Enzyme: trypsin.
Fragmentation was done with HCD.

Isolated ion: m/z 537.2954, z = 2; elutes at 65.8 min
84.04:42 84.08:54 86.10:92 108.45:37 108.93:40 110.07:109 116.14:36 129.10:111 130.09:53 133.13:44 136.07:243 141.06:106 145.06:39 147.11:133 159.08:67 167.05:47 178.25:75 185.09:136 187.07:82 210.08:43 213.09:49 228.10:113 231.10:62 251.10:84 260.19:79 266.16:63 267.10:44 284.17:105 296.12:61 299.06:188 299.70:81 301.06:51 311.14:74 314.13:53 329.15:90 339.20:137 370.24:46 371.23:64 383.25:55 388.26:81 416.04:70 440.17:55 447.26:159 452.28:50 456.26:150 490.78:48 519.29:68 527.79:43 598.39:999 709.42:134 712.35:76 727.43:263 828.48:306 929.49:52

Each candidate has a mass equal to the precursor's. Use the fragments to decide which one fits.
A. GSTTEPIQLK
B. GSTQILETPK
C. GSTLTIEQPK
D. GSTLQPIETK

The answer is A, GSTTEPIQLK. Matched b and y ions per candidate: 8 for A, 3 for B, 3 for C and 3 for D.

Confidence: near certain
What each peak is: 84.04 = immonium E-18 | 84.08 = immonium K-17 | 86.10 = immonium L/I | 129.10 = y1-18 | 130.09 = y1-17 | 145.06 = b2 | 147.11 = y1 | 228.10 = b3-18 | 260.19 = y2 | 299.70 = y5^2 | 329.15 = b4-18 | 339.20 = PIQ internal | 370.24 = y3-18 | 371.23 = y3-17 | 388.26 = y3 | 452.28 = PIQL internal | 456.26 = y8-18^2 | 598.39 = y5 | 709.42 = y6-18 | 727.43 = y6 | 828.48 = y7